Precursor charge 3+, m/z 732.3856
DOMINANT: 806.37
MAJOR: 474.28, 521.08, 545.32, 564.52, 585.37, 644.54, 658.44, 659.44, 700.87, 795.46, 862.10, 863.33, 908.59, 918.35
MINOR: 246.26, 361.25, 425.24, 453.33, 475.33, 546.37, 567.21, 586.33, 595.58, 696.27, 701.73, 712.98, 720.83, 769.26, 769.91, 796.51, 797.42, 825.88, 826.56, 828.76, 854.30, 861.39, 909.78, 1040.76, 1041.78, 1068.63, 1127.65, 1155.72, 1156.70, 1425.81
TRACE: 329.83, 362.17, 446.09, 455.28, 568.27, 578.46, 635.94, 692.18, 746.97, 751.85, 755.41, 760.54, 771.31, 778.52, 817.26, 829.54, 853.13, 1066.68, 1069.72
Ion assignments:
246.26: y2 +AR
361.25: y3 +D
474.28: y4 +L
545.32: y5 +A
658.44: y6 +L
329.83: y6^2+
1040.76: y10
521.08: y10^2+
1127.65: y11 +S
564.52: y11^2+
644.54: y12^2+ +C[Carbamidomethyl]
700.87: y13^2+ +L
806.37: y15^2+ +PL
585.37: b5
795.46: b7 +PL
908.59: b8 +L
1068.63: b9 +C[Carbamidomethyl]
1155.72: b10 +S
578.46: b10^2+
712.98: b13^2+ +PDG
825.88: b15^2+ +IL
861.39: b16^2+ +A
918.35: b17^2+ +L
692.18: y13-H2O^2+
453.33: b4-H2O
778.52: b7-NH3
760.54: b14-H2O^2+
475.33: y4 iso1
546.37: y5 iso1
586.33: b5 iso1
659.44: y6 iso1
909.78: b8 iso1
1069.72: b9 iso1
1156.70: b10 iso1
Peptide call: ELDINPLLC[Carbamidomethyl]SPDGILALDAR (high)
Elemental formula: C95H159N25O32S; Intensity explained: 69%; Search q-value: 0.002; Protein: Acetyl-CoA synthetase (PAPYR_1269, A0ABQ8UX06); Protein positions: 817-836; Protein's organism: Paratrimastix pyriformis

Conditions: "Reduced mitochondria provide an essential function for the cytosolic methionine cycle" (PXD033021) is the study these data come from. Biological source: Paratrimastix pyriformis. Conditions of this sample: material: cells; tmt channels: differential centrifugation subcellular fractions (LOPIT). Peptides were generated by digestion with trypsin. Fragmentation by CID; spectra measured on Orbitrap Fusion. Fragment masses are of low resolution, good to about 0.5 m/z.